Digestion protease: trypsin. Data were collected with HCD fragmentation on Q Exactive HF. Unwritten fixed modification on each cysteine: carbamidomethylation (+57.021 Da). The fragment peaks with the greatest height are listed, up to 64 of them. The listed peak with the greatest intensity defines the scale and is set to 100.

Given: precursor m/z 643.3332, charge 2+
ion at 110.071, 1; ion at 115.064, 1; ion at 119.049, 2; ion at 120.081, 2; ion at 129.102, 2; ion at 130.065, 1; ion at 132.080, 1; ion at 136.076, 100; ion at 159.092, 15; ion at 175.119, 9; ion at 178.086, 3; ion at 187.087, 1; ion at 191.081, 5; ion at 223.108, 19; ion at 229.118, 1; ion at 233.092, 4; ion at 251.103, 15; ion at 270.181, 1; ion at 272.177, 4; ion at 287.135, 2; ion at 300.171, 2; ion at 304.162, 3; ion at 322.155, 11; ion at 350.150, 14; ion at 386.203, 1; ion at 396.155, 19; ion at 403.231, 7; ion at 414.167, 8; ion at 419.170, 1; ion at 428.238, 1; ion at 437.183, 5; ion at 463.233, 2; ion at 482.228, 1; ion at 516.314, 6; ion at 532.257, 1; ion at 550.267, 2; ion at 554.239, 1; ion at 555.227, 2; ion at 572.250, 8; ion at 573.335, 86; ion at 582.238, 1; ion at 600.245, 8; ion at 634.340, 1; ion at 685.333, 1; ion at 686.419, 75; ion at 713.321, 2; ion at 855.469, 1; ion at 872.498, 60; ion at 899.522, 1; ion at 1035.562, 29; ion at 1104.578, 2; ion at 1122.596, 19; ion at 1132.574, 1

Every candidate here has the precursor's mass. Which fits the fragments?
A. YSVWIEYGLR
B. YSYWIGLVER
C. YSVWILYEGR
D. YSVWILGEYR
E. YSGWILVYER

Answer: B (YSYWIGLVER).

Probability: 99%
Peak identities: 175.119 is y1 +R; 304.162 is y2 +E; 403.231 is y3 +V; 516.314 is y4 +L; 573.335 is y5 +G; 686.419 is y6 +I; 872.498 is y7 +W; 1035.562 is y8 +Y; 1122.596 is y9 +S; 251.103 is b2 +YS; 414.167 is b3 +Y; 600.245 is b4 +W; 287.135 is y2-NH3; 386.203 is y3-NH3; 855.469 is y7-NH3; 428.238 is y7-NH3++; 1104.578 is y9-H2O; 233.092 is b2-H2O; 396.155 is b3-H2O; 582.238 is b4-H2O; 223.108 is a2; 572.250 is a4; 229.118 is internal VE; 270.181 is internal GLV; 272.177 is internal WI-CO; 300.171 is internal WI; 322.155 is internal YW-CO; 350.150 is internal YW; 419.170 is internal SYW-H2O; 437.183 is internal SYW; 463.233 is internal YWI; 550.267 is internal SYWI; 136.076 is Imm-Y; 159.092 is Imm-W